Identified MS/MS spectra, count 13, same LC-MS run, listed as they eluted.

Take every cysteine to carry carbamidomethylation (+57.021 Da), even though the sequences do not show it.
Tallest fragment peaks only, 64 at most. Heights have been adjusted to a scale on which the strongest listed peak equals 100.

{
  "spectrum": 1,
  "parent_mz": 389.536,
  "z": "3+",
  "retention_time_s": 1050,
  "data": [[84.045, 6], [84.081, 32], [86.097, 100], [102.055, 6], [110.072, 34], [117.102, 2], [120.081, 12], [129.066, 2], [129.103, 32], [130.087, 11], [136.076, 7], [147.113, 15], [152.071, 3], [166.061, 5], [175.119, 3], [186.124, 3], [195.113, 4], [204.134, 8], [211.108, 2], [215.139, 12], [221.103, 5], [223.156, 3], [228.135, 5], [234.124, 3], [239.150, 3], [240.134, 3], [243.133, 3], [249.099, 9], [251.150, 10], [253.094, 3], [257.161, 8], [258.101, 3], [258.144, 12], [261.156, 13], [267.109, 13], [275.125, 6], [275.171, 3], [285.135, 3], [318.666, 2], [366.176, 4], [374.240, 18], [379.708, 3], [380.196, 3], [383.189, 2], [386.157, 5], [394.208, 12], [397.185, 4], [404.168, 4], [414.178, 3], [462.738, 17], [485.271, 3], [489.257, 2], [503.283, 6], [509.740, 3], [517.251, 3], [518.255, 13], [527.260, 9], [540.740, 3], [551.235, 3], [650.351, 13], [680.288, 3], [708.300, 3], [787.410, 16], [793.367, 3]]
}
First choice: IEHHFELGGK
Confidence: 0.99
Chemical formula: C53H79N15O15 | Calculated mass: 1165.5880 Da | Matched intensity: 81% | Taxon: Photorhabdus laumondii
Identified fragments:
84.045  E-H2O immonium
84.081  K-NH3 immonium
86.097  L/I immonium
102.055  E immonium
110.072  H immonium
120.081  F immonium
129.103  y1-H2O+
130.087  y1-NH3+
147.113  y1+
186.124  y2-H2O+
204.134  y2+
215.139  a2+
228.135  internal LGG
243.133  b2+
249.099  internal EH-H2O
261.156  y3+
267.109  internal EH
275.125  internal HH
285.135  internal HF
374.240  y4+
380.196  b3+
386.157  internal EHH-H2O
394.208  y7++
397.185  b6++
404.168  internal EHH
414.178  internal HFE
462.738  y8++
485.271  y5-H2O+
489.257  a4+
503.283  y5+
517.251  b4+
518.255  y9-H2O++
527.260  y9++
551.235  internal EHHF
650.351  y6+
787.410  y7+
793.367  b6+

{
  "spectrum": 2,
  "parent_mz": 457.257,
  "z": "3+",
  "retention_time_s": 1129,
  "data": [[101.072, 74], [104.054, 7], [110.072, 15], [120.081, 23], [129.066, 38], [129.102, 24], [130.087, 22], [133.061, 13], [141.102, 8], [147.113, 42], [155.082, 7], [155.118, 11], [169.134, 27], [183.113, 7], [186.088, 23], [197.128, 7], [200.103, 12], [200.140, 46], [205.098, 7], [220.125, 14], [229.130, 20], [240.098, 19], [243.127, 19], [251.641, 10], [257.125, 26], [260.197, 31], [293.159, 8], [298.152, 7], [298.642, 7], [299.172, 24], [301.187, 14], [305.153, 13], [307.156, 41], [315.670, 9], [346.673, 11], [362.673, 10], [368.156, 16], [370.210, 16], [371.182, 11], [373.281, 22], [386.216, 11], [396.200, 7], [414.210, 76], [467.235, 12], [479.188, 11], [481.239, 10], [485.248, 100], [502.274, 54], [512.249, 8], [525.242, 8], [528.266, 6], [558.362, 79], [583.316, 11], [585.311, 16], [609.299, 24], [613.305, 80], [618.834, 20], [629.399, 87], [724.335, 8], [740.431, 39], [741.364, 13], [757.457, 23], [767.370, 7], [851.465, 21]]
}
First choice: GRAEAQQAGQLLK
Confidence: 0.99
Chemical formula: C57H100N20O19 | Calculated mass: 1368.7474 Da | Matched intensity: 68% | Taxon: Photorhabdus laumondii
Identified fragments:
101.072  Q immonium
129.066  internal AG
129.102  y1-H2O+
130.087  y1-NH3+
147.113  y1+
186.088  internal GQ
200.103  internal AQ
229.130  internal QQ-CO
243.127  b5++
257.125  internal QQ
260.197  y2+
298.152  b6-H2O++
298.642  b6-NH3++
299.172  internal GQL
307.156  b6++
362.673  b7-NH3++
370.210  internal AGQL
371.182  b7++
373.281  y3+
386.216  a4+
396.200  b4-H2O+
414.210  b4+
467.235  b5-H2O+
485.248  b5+
558.362  y5+
585.311  a6+
613.305  b6+
629.399  y6+
724.335  b7-NH3+
740.431  y7-NH3+
741.364  b7+
757.457  y7+

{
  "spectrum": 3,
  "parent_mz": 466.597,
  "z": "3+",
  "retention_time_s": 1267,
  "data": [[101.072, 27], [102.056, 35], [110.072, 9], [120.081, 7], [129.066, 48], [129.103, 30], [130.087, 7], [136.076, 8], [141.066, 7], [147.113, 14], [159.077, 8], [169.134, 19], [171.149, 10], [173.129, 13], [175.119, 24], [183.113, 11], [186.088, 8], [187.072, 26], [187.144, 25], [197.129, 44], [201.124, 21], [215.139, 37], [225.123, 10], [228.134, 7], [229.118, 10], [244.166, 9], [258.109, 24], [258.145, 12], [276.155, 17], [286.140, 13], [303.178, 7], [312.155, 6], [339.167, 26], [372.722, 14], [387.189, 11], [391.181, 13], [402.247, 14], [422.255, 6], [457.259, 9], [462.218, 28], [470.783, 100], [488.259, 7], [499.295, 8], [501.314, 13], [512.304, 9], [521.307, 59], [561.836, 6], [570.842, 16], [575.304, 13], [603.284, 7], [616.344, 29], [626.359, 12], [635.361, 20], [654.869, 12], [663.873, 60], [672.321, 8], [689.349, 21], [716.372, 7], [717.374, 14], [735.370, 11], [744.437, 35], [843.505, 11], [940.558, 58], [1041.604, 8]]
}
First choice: AGEVTPVKDVVQR
Confidence: 0.99
Chemical formula: C60H104N18O20 | Calculated mass: 1396.7674 Da | Matched intensity: 70% | Taxon: Photorhabdus laumondii
Identified fragments:
101.072  a2+
102.056  E immonium
129.066  b2+
159.077  internal GE-CO
169.134  internal PV-CO
173.129  internal VT-CO
175.119  y1+
183.113  internal VT-H2O
187.072  internal GE
197.129  internal PV
201.124  internal VT
228.134  internal VQ
229.118  internal EV
258.109  b3+
286.140  internal GEV
303.178  y2+
339.167  b4-H2O+
372.722  y6++
387.189  internal GEVT
402.247  y3+
422.255  y7++
470.783  y8++
501.314  y4+
512.304  y9-H2O++
521.307  y9++
561.836  y10-H2O++
570.842  y10++
616.344  y5+
626.359  y11-H2O++
635.361  y11++
654.869  y12-H2O++
663.873  y12++
744.437  y6+
843.505  y7+
940.558  y8+
1041.604  y9+

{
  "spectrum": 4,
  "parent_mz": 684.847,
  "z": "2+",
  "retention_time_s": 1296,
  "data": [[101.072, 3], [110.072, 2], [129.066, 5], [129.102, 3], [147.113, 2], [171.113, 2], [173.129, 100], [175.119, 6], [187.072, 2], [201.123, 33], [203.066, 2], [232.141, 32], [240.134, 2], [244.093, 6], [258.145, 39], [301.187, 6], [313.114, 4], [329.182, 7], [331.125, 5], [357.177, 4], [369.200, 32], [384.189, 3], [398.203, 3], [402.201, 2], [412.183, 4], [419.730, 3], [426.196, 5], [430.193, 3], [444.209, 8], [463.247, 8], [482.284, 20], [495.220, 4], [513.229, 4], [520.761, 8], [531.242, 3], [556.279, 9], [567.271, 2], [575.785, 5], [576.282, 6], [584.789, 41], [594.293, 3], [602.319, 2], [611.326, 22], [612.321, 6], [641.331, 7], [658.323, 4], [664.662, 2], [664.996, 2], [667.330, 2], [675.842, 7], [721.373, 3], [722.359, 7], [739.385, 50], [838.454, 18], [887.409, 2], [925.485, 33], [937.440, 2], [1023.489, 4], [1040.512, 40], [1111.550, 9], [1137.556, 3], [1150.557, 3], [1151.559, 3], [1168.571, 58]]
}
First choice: SLGADSVQELHGR
Confidence: 0.99
Chemical formula: C56H93N19O21 | Calculated mass: 1367.6793 Da | Matched intensity: 94% | Taxon: Photorhabdus laumondii
Identified fragments:
101.072  Q immonium
110.072  H immonium
129.066  internal GA
171.113  internal LG
173.129  a2+
175.119  y1+
187.072  internal AD
201.123  b2+
203.066  internal DS
232.141  y2+
240.134  b3-H2O+
244.093  internal GAD
258.145  b3+
301.187  a4+
329.182  b4+
331.125  internal GADS
357.177  internal VQE
369.200  y3+
419.730  y7++
426.196  b5-H2O+
430.193  internal DSVQ
444.209  b5+
463.247  y8++
482.284  y4+
513.229  b6-H2O+
520.761  y9++
531.242  b6+
556.279  y10++
575.785  y11-H2O++
576.282  y11-H2O++ iso1
584.789  y11++
611.326  y5+
612.321  y5+ iso1
641.331  y12++
675.842  parent-H2O++
721.373  y6-H2O+
722.359  y6-NH3+
739.385  y6+
838.454  y7+
887.409  b9+
925.485  y8+
1023.489  y9-NH3+
1040.512  y9+
1111.550  y10+
1137.556  b11+
1150.557  y11-H2O+
1151.559  y11-H2O+ iso1
1168.571  y11+

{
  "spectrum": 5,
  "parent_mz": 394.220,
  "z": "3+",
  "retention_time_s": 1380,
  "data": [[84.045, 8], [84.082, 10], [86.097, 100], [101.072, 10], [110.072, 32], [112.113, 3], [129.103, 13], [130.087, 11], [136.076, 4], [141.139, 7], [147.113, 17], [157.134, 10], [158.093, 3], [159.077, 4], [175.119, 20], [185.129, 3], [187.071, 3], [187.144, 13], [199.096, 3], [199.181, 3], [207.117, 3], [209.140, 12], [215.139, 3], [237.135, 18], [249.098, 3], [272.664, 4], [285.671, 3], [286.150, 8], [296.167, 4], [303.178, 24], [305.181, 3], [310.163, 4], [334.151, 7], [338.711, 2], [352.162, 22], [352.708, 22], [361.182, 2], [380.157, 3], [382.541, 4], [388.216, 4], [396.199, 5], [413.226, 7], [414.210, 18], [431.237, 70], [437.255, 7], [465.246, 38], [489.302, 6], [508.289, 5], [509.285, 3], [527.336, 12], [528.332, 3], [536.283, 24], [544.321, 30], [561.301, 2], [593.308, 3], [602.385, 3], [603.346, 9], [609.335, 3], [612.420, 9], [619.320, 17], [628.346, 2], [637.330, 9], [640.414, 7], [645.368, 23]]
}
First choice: HVDLATLQQR
Confidence: 0.99
Chemical formula: C50H85N17O16 | Calculated mass: 1179.6360 Da | Matched intensity: 75% | Taxon: Photorhabdus laumondii
Identified fragments:
84.045  Q-NH3 immonium
86.097  L/I immonium
101.072  Q immonium
110.072  H immonium
157.134  internal LA-CO
158.093  y1-NH3+
175.119  y1+
185.129  internal LA
187.144  internal TL-CO
209.140  a2+
215.139  internal TL
237.135  b2+
272.664  y4++
286.150  y2-NH3+
303.178  y2+
310.163  b6-H2O++
334.151  b3-H2O+
352.162  b3+
388.216  parent-H2O+++
413.226  y3-H2O+
414.210  y3-NH3+
431.237  y3+
437.255  a4+
465.246  b4+
508.289  a5+
509.285  a5+ iso1
536.283  b5+
544.321  y4+
609.335  a6+
619.320  b6-H2O+
628.346  y5-NH3+
637.330  b6+
645.368  y5+

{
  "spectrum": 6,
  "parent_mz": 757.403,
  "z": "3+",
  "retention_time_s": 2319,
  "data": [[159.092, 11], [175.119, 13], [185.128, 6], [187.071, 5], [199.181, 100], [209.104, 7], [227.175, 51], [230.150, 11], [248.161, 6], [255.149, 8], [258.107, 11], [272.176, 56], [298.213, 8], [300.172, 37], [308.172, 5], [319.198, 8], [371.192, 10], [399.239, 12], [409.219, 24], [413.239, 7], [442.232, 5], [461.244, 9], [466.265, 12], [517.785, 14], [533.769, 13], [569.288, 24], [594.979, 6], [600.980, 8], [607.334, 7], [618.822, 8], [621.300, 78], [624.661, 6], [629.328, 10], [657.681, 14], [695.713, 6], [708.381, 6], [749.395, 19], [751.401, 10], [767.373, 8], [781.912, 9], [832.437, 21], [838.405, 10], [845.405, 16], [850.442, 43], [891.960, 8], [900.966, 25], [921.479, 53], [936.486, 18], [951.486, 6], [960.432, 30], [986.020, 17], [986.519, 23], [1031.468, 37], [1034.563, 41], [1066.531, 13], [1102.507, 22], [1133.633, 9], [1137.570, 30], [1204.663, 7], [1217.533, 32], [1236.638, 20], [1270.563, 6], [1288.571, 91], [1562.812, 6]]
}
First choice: WIVAHTTGAEAVLATKPDYAR
Confidence: 0.99
Chemical formula: C103H160N28O30 | Calculated mass: 2269.1855 Da | Matched intensity: 61% | Taxon: Photorhabdus laumondii
Identified fragments:
159.092  W immonium
175.119  y1+
185.128  internal LA
209.104  internal AH
230.150  internal TK
258.107  internal GAE
272.176  a2+
300.172  b2+
308.172  internal VAH
371.192  internal AEAV
399.239  b3+
409.219  y3+
442.232  internal TKPD
461.244  y8++
517.785  y9++
533.769  b10++
569.288  b11++
607.334  b5+
618.822  b12++
621.300  y5+
624.661  y18+++
657.681  y19+++
708.381  b6+
749.395  y6+
751.401  parent-H2O+++
781.912  y15++
832.437  y16++
850.442  y7+
891.960  y17-H2O++
900.966  y17++
921.479  y8+
936.486  y18++
986.020  y19++
986.519  y19++ iso1
1034.563  y9+
1066.531  b10+
1133.633  y10+
1137.570  b11+
1204.663  y11+
1236.638  b12+
1562.812  y15+
Likely also present: LIADAADSEYFATK, charge 2, m/z 757.87; its peaks: b2+ 227.175, y2+ 248.161, b3+ 298.213, y3+ 319.198, b4+ 413.239, y4+ 466.265, y5+ 629.328, y7+ 845.405, y8+ 960.432, y9+ 1031.468, y10+ 1102.507, y11+ 1217.533, y12+ 1288.571

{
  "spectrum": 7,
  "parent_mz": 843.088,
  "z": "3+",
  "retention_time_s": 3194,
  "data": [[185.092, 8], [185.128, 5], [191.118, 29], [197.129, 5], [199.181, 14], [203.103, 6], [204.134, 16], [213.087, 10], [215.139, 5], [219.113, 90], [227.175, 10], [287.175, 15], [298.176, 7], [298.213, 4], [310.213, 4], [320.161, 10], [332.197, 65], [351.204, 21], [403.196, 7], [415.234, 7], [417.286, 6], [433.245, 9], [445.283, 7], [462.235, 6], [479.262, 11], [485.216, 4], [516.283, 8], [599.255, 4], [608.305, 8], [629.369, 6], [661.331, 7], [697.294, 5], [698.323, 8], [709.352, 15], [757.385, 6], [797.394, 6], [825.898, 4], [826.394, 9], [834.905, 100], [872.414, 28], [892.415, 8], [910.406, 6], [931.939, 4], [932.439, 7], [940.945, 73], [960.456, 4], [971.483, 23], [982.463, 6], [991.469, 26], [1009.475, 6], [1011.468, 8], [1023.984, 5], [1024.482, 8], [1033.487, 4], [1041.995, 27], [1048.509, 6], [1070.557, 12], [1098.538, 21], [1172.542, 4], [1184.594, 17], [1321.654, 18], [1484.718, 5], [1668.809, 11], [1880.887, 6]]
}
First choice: FAILTTPDPSYHNVVYTEQFGK
Confidence: 0.99
Chemical formula: C118H171N27O35 | Calculated mass: 2526.2431 Da | Matched intensity: 86% | Taxon: Photorhabdus laumondii
Identified fragments:
185.092  internal PS
185.128  internal AI
191.118  a2+
197.129  internal LT-H2O
199.181  internal IL-CO
203.103  internal TT
204.134  y2+
213.087  internal PD
215.139  internal LT
219.113  b2+
227.175  internal IL
298.213  internal AIL
332.197  b3+
351.204  y3+
417.286  a4+
445.283  b4+
462.235  y4-NH3+
479.262  y4+
485.216  internal PSYH
599.255  internal PSYHN
608.305  y5+
629.369  b6-H2O+
661.331  y11++
697.294  internal PDPSYH
698.323  internal PSYHNV
709.352  y6+
825.898  y14-H2O++
826.394  y14-NH3++
834.905  y14++
872.414  y7+
892.415  y15++
931.939  y16-H2O++
932.439  y16-NH3++
940.945  y16++
971.483  y8+
982.463  y17-H2O++
991.469  y17++
1033.487  y18-NH3++
1041.995  y18++
1070.557  y9+
1098.538  y19++
1184.594  y10+
1321.654  y11+
1484.718  y12+
1668.809  y14+
1880.887  y16+

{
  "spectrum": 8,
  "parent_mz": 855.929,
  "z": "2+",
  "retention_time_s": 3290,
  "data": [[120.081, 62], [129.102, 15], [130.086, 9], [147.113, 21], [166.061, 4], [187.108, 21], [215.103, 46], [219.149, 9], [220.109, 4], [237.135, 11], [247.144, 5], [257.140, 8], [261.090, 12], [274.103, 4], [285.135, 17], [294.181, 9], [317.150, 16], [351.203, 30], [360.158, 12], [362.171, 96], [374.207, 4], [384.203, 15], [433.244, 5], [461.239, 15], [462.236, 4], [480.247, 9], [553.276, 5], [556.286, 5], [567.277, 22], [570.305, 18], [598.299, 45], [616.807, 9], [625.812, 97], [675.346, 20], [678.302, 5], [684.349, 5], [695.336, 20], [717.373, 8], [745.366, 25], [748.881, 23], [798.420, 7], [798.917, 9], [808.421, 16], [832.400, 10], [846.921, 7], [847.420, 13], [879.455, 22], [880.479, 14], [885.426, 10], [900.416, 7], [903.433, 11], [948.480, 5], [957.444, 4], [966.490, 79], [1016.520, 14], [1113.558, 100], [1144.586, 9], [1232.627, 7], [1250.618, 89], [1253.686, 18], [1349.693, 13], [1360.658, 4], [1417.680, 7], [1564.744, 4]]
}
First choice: DVFVHFSAIQSEGFK
Confidence: 0.99
Chemical formula: C80H115N19O23 | Calculated mass: 1709.8413 Da | Matched intensity: 90% | Taxon: Photorhabdus laumondii
Identified fragments:
120.081  F immonium
129.102  y1-H2O+
130.086  y1-NH3+
147.113  y1+
187.108  a2+
215.103  b2+
219.149  internal VF-CO
237.135  internal VH
247.144  internal VF
257.140  internal HF-CO
274.103  internal SEG
285.135  internal HF
294.181  y2+
351.203  y3+
362.171  b3+
384.203  internal FVH
433.244  a4+
461.239  b4+
462.236  y4-H2O+
480.247  y4+
567.277  y5+
570.305  a5+
598.299  b5+
616.807  y11-H2O++
625.812  y11++
675.346  y12++
695.336  y6+
717.373  a6+
745.366  b6+
748.881  y13++
798.420  y14++
798.917  y14++ iso1
808.421  y7+
832.400  b7+
846.921  parent-H2O++
847.420  parent-NH3++
879.455  y8+
885.426  b8-H2O+
903.433  b8+
948.480  y9-H2O+
966.490  y9+
1016.520  b9+
1113.558  y10+
1144.586  b10+
1250.618  y11+
1349.693  y12+
1360.658  b12+
1417.680  b13+
1564.744  b14+

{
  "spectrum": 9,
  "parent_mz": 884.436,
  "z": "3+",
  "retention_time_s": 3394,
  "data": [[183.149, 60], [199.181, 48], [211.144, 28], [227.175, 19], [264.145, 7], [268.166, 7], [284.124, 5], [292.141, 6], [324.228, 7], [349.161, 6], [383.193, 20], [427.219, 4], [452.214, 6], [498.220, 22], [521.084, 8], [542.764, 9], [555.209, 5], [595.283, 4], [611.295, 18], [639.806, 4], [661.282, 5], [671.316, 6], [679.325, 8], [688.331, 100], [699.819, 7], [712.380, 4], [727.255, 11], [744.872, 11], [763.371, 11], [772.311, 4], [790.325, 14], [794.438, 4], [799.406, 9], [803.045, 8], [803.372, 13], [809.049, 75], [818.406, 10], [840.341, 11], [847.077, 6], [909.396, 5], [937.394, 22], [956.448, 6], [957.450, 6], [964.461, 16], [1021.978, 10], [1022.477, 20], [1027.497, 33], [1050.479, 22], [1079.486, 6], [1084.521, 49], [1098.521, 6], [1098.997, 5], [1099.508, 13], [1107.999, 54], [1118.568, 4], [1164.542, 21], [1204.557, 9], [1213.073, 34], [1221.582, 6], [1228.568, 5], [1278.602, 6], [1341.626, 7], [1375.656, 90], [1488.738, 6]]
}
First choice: LLPLGDDYEFIPGHGPMSTLGHER
Confidence: 0.99
Chemical formula: C119H179N31O36S | Calculated mass: 2650.2850 Da | Matched intensity: 79% | Taxon: Photorhabdus laumondii
Identified fragments:
183.149  internal LP-CO
199.181  a2+
211.144  internal LP
227.175  b2+
268.166  internal PLG
292.141  internal PGH
324.228  b3+
349.161  internal PGHG
383.193  internal PLGD
498.220  internal PLGDD
542.764  y10++
555.209  internal DYEF
611.295  y11++
639.806  y12++
661.282  internal PLGDDY
679.325  y13-H2O++
688.331  y13++
712.380  y6+
744.872  y14++
799.406  y7+
809.049  y22+++
818.406  y15++
964.461  y17++
1021.978  y18++
1022.477  y18++ iso1
1027.497  y9+
1079.486  y19++
1084.521  y10+
1098.997  y20-H2O++
1107.999  y20++
1164.542  y21++
1204.557  y11-NH3+
1213.073  y22++
1221.582  y11+
1278.602  y12+
1375.656  y13+
1488.738  y14+
Likely also present: IEPSLEAAFVDYGAER, charge 2, m/z 883.93; its peaks: b4+ 427.219, y5+ 595.283, y8+ 956.448, y10+ 1098.521

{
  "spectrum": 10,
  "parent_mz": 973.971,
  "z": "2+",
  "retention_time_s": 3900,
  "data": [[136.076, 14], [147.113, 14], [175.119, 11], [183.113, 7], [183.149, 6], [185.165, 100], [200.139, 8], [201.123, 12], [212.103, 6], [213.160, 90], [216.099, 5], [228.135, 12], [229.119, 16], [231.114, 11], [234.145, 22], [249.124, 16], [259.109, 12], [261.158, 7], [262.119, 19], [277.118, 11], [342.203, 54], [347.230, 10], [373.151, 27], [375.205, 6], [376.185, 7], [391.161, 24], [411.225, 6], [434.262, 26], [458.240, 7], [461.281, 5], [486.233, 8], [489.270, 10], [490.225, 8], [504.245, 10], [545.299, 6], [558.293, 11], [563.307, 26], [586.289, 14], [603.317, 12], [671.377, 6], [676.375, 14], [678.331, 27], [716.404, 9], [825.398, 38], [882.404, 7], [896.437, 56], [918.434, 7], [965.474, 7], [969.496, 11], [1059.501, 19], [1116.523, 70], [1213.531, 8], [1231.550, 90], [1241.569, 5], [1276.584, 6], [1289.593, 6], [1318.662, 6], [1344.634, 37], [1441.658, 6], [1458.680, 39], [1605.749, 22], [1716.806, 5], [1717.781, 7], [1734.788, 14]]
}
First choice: LVEFNLDGYAFDESLSK
Confidence: 0.99
Chemical formula: C89H131N19O30 | Calculated mass: 1945.9309 Da | Matched intensity: 86% | Taxon: Photorhabdus laumondii
Identified fragments:
136.076  Y immonium
147.113  y1+
183.113  internal SL-H2O
185.165  a2+
200.139  internal NL-CO
201.123  internal SL
213.160  b2+
228.135  internal NL
229.119  internal VE
234.145  y2+
249.124  internal EF-CO
259.109  internal EF-H2O
262.119  internal FN
277.118  internal EF
342.203  b3+
347.230  y3+
373.151  internal EFN-H2O
375.205  internal FNL
376.185  internal VEF
391.161  internal EFN
434.262  y4+
461.281  a4+
489.270  b4+
490.225  internal VEFN
504.245  internal EFNL
545.299  y5-H2O+
563.307  y5+
586.289  b5-NH3+
603.317  b5+
678.331  y6+
716.404  b6+
825.398  y7+
896.437  y8+
1059.501  y9+
1116.523  y10+
1213.531  y11-H2O+
1231.550  y11+
1344.634  y12+
1441.658  y13-NH3+
1458.680  y13+
1605.749  y14+
1734.788  y15+

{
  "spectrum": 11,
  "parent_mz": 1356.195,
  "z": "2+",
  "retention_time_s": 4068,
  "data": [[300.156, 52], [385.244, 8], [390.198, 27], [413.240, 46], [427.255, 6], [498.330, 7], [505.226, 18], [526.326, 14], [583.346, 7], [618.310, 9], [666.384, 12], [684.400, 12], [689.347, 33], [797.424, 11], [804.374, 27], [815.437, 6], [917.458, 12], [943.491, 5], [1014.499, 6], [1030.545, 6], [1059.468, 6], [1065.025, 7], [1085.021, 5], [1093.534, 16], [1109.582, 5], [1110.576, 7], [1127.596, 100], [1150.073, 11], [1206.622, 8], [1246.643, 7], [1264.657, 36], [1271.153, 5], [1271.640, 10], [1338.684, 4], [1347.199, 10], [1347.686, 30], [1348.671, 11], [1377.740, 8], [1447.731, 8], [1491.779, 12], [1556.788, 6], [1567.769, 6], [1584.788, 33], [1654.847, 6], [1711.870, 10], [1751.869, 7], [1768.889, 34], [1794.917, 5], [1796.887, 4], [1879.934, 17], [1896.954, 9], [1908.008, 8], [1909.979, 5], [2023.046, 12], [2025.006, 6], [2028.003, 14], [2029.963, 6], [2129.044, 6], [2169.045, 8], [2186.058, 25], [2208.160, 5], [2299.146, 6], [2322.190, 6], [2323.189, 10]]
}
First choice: AVELLGTMQGGYNIHPLIDALDNEK
Confidence: 0.99
Chemical formula: C119H191N31O39S | Calculated mass: 2710.3636 Da | Matched intensity: 94% | Taxon: Photorhabdus laumondii
Identified fragments:
300.156  b3+
385.244  a4+
390.198  y3+
413.240  b4+
498.330  a5+
505.226  y4+
526.326  b5+
583.346  b6+
618.310  y5+
666.384  b7-H2O+
684.400  b7+
689.347  y6+
797.424  b8-H2O+
804.374  y7+
815.437  b8+
917.458  y8+
943.491  b9+
1014.499  y18++
1030.545  y9+
1065.025  y19++
1085.021  y20-NH3++
1093.534  y20++
1109.582  y10-H2O+
1110.576  y10-NH3+
1127.596  y10+
1150.073  y21++
1206.622  y22++
1246.643  y11-H2O+
1264.657  y11+
1271.153  y23++
1271.640  y23++ iso1
1347.199  parent-H2O++
1347.686  parent-NH3++
1377.740  y12+
1447.731  b14+
1491.779  y13+
1556.788  a15+
1567.769  b15-NH3+
1584.788  b15+
1654.847  y14+
1711.870  y15+
1751.869  y16-NH3+
1768.889  y16+
1794.917  b17+
1879.934  y17-NH3+
1896.954  y17+
1908.008  b18+
2023.046  b19+
2028.003  y18+
2129.044  y19+
2169.045  y20-NH3+
2186.058  y20+
2299.146  y21+
2322.190  b22+
2323.189  b22+ iso1

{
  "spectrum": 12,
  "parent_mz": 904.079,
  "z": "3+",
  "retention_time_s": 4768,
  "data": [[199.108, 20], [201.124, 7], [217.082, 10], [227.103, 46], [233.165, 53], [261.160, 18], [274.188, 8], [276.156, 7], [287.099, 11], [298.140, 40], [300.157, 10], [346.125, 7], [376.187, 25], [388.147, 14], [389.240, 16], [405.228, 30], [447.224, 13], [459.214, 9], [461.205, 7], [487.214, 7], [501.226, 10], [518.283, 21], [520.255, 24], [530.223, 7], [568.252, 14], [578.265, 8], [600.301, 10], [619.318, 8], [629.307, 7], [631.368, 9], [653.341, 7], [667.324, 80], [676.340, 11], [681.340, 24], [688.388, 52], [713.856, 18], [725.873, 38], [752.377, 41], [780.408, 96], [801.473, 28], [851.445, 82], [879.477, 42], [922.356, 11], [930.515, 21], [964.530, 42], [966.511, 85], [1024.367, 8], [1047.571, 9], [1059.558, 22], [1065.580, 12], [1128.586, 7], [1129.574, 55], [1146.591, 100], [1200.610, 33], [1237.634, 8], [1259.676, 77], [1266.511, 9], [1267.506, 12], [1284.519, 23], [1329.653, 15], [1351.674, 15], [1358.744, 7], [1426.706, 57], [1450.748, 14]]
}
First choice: FIDAMNDDFNTPEAYSVLFDMVR
Confidence: 0.99
Chemical formula: C121H176N28O39S2 | Calculated mass: 2709.2091 Da | Matched intensity: 51% | Taxon: Photorhabdus laumondii
Identified fragments:
199.108  internal TP
227.103  internal PE
233.165  a2+
261.160  b2+
274.188  y2+
298.140  internal PEA
300.157  internal IDA
376.187  b3+
405.228  y3+
447.224  b4+
461.205  internal PEAY
520.255  y4+
578.265  b5+
667.324  y5+
713.856  y12++
780.408  y6+
879.477  y7+
922.356  b8+
966.511  y8+
1129.574  y9+
1200.610  y10+
1266.511  b11-H2O+
1267.506  b11-NH3+
1284.519  b11+
1329.653  y11+
1426.706  y12+

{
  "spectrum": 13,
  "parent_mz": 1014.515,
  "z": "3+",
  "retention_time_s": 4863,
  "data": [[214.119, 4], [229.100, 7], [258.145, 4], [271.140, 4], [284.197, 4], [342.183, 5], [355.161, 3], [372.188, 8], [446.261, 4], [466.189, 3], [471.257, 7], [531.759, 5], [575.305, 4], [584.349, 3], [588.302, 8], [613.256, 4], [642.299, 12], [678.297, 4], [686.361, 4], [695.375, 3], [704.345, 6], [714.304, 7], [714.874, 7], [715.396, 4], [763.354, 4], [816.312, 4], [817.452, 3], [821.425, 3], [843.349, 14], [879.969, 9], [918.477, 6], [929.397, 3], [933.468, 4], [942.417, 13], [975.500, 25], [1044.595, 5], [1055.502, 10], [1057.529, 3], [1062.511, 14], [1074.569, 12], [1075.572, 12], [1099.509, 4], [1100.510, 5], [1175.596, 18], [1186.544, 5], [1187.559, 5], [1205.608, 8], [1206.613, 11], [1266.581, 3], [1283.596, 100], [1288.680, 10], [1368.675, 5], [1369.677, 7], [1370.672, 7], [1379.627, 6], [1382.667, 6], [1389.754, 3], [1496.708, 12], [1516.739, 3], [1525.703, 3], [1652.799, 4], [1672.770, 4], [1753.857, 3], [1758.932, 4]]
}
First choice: IAVDKENYEIITGVNVPMLVETFMCR
Confidence: 0.99
Chemical formula: C134H217N33O41S3 | Calculated mass: 3040.5072 Da | Matched intensity: 68% | Taxon: Photorhabdus laumondii
Identified fragments:
214.119  internal VN
229.100  internal PM
258.145  internal KE
271.140  internal GVN
284.197  b3+
342.183  internal PML
372.188  internal KEN
466.189  y3+
531.759  b9++
588.302  b10++
613.256  y4+
642.299  y10++
686.361  b12-H2O++
695.375  b12++
714.304  y5+
714.874  b13-H2O++
821.425  b15-H2O++
843.349  y6+
879.969  b16++
933.468  b8+
942.417  y7+
1055.502  y8+
1062.511  b9+
1175.596  b10+
1186.544  y9+
1187.559  y9+ iso1
1206.613  b22-NH3++
1266.581  y10-NH3+
1283.596  y10+
1288.680  b11+
1370.672  y23-H2O++
1382.667  y11+
1496.708  y12+
1652.799  y14+
1753.857  y15+
1758.932  b16+
Likely also present: GILDGDYDHLPEQAFYMVGTIEEAVEK, charge 3, m/z 1013.82; its peaks: y4+ 446.261, y5+ 575.305, y6+ 704.345, y8+ 918.477, y9+ 975.500, y10+ 1074.569, b10+ 1099.509, y11+ 1205.608, y12+ 1368.675

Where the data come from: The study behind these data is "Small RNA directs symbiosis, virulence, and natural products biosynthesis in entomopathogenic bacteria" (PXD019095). Taxon: Photorhabdus laumondii. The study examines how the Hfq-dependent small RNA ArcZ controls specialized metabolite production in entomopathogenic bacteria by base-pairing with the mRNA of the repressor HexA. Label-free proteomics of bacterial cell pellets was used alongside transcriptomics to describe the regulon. Protein cleavage by trypsin. The instrument used was Q Exactive.